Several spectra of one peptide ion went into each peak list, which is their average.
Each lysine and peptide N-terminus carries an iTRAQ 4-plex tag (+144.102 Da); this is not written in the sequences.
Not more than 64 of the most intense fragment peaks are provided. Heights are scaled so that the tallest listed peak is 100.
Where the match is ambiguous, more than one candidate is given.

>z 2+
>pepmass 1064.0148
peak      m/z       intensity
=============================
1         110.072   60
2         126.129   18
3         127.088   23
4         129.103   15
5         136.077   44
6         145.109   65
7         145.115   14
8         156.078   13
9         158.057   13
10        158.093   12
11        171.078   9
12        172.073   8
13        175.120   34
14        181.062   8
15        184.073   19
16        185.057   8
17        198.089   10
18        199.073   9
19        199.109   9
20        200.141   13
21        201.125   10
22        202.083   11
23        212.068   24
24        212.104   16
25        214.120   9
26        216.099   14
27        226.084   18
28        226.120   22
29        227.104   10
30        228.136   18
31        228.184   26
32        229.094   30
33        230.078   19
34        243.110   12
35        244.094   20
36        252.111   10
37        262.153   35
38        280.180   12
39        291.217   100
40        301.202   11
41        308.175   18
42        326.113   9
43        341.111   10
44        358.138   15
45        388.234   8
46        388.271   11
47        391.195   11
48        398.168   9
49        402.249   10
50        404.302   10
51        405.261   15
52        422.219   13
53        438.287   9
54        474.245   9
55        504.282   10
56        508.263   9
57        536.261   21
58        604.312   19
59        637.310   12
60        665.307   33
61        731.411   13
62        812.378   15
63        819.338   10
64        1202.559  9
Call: YNNEFLNNNENIIESR
Assignment confidence: very strong, 99%
Competing matches: none close
Chemical formula: C88[13C]3H139N26[15N]O32; Theoretical neutral mass: 2126.0150 Da; Bond coverage: 10 of 15; Residues whose order the peaks leave open: L6-E10, N11-I12
Interpreted peaks: 136.077 immonium Y; 145.109 cleaved tag; 158.093 y1-NH3; 175.120 y1; 262.153 y2; 280.180 a1; 308.175 b1; 358.138 int NNE; 391.195 y3; 422.219 b2; 504.282 y4; 508.263 a3; 536.261 b3; 637.310 a4; 665.307 b4; 731.411 y6; 812.378 b5

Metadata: Species of origin: Plasmodium falciparum. MS/MS fragmentation: HCD.